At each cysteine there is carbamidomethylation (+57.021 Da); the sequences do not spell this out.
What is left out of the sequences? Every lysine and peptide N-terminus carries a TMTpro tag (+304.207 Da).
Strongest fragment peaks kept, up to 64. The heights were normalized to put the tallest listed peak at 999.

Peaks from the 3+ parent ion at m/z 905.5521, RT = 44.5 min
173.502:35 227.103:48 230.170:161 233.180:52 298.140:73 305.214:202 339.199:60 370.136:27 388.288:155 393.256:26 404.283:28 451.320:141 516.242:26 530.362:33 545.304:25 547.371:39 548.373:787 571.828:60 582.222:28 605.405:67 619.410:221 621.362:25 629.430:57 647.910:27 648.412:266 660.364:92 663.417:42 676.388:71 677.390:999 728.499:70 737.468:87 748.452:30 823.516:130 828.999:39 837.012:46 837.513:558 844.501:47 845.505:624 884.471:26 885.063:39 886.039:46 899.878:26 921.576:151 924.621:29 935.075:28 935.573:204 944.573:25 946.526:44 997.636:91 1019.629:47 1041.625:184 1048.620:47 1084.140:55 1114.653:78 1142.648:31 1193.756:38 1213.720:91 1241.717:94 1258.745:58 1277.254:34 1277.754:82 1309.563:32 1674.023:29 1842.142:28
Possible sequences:
* RTDPATPVVKPVPEAPK | 99%
Modifications: only the fixed ones
Molecular formula: C105[13C]21H211N25[15N]6O33
Monoisotopic mass: 2713.6312 Da
Precursor mass error: +1.2 ppm
Matched intensity: 74%
Protein match: Protein bassoon (Bsn, O88778)
Location: 638-654
Protein's organism: Rattus norvegicus
Assigned peaks: y1 +K at 451.320, y2 +P at 548.373, y3 +A at 619.410, y4 +E at 748.452, y5 +P at 845.505, y6 +V at 944.573, y7 +P at 1041.625, y8++ +K at 737.468, y11++ +PVV at 885.063, y14++ +PAT at 1019.629, b3 +RTD at 677.390, b3++ at 339.199, b6 +PAT at 946.526, b8 +PV at 1142.648, b8++ at 571.828, b9 +V at 1241.717, b9++ at 621.362, b10 +K at 1674.023, b10++ at 837.513, b11++ +P at 886.039, b12++ +V at 935.573, b14++ +PE at 1048.620, b15++ +A at 1084.140, y2-H2O at 530.362, b3-NH3 at 660.364, b10-NH3++ at 828.999, a8 at 1114.653, a9 at 1213.720, precursor-NH3+++ at 899.878, PE internal at 227.103, PEA internal at 298.140, VKP internal at 629.430, PVVK internal at 728.499, PVVKPV internal at 924.621, cleaved tag at 305.214

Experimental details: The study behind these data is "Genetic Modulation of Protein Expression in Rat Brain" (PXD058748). Species: Rattus norvegicus. Sample conditions: material: whole brain. Peptides were produced with trypsin as the protease. The instrument in this experiment was Orbitrap Fusion; ions were fragmented by HCD.